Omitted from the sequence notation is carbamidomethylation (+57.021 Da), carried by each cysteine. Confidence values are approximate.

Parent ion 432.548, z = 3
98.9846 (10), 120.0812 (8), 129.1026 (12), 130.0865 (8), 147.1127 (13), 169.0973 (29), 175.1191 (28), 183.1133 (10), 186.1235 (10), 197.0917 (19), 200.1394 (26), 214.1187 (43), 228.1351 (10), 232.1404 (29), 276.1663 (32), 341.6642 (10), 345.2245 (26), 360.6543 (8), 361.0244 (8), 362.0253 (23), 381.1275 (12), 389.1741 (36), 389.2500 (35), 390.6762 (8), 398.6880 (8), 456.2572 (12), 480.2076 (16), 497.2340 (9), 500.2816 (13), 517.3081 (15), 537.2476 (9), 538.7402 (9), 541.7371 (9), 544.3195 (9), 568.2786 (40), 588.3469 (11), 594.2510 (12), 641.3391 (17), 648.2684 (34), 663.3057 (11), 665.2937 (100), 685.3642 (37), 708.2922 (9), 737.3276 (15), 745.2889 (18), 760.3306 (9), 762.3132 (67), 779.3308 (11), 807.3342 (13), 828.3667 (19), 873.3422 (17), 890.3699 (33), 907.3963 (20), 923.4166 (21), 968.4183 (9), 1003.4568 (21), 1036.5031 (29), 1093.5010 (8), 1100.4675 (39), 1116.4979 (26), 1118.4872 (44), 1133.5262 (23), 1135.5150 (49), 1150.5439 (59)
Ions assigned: 175.1191: y1, 276.1663: y2, 389.2500: y3, 517.3081: y4, 588.3469: y5, 214.1187: b2, 480.2076: b4, 594.2510: b5, 708.2922: b6, 779.3308: b7, 907.3963: b8, 500.2816: y4-NH3, 685.3642: y6-NH3, 197.0917: b2-NH3, 762.3132: b7-NH3, 890.3699: b8-NH3, 1003.4568: b9-NH3, 186.1235: a2
Best match: VNLENNAQITR with an aluminium ion in place of three protons (+23.958 Da); the site is not settled
Probability: 90%
Next best: none
Source protein: RemA (remA, A5FLS4)
Position in protein: 1421-1431
Organism: Flavobacterium johnsoniae
Neutral mass: 1294.622 Da

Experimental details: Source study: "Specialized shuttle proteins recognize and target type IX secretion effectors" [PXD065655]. Origin (species): Flavobacterium johnsoniae. Recorded for this sample: strain: CJ1827 (streptomycin-resistant derivative of ATCC 17061); material: cell lysate; medium: Casitone Yeast Extract (CYE); extract: anti-GFP co-immunoprecipitation after DSSO cross-linking. Peptides were generated by digestion with trypsin. Instrument = Q Exactive Plus. Processing: isotope clusters collapsed and converted to charge 1; other peaks left as measured.